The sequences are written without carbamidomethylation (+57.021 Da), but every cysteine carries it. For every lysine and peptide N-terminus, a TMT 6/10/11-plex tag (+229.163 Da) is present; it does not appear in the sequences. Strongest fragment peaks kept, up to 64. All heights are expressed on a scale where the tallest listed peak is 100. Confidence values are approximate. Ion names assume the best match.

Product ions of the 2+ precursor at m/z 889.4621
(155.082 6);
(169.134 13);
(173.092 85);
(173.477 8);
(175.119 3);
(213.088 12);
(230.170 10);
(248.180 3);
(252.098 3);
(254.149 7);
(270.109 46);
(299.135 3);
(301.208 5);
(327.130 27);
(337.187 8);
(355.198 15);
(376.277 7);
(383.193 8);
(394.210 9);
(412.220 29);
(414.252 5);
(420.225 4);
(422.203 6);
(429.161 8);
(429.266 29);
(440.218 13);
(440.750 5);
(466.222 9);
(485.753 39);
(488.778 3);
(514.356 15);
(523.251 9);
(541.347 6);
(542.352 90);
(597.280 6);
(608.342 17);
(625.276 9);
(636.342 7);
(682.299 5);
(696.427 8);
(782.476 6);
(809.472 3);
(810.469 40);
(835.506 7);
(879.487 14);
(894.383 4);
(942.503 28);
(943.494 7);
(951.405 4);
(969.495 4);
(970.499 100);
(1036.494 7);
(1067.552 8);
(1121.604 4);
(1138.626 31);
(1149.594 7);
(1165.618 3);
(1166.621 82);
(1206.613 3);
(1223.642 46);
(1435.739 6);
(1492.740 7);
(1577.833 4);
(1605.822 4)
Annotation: y2 +PG = 173.09, b1 +A = 301.21, b2 +Q = 429.27, b3 +L = 542.35, b5 +PG = 696.43, b6 +N = 810.47, b7 +C = 970.50, b8 +P = 1067.55, b9 +V = 1166.62, b10 +G = 1223.64, b13 +PDG = 1492.74, b14 +L = 1605.82, y2-18 = 155.08, y5-18 = 440.22, b9-17 = 1149.59, b10-17 = 1206.61, a3 = 514.36, a6 = 782.48, a7 = 942.50, a9 = 1138.63, a14 = 1577.83, internal PD = 213.09, internal PVG = 254.15, internal GPD = 270.11, internal GPDG = 327.13, internal PDGL = 383.19, internal PVGPDG = 523.25, internal PGNCPV = 625.28, tag ion = 230.17
Rank 1: AQLPGNCPVGPDGLPG (0.99)
Molecular formula: C74[13C]4H125N20[15N]O24S
Calculated mass: 1776.9032 Da
Explained intensity: 72%
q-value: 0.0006
Termini: one end was not made by the enzyme
Stretches of unproven order: P4-G5, P11-G13, P15-G16

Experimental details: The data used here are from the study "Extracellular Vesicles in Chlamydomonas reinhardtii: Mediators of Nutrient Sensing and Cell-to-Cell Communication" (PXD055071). In terms of species, the sample is from Chlamydomonas reinhardtii. Conditions of this sample: material: extracellular vesicles from culture medium. The protein sample was treated with trypsin for digestion. Data were collected with HCD fragmentation on Orbitrap Fusion.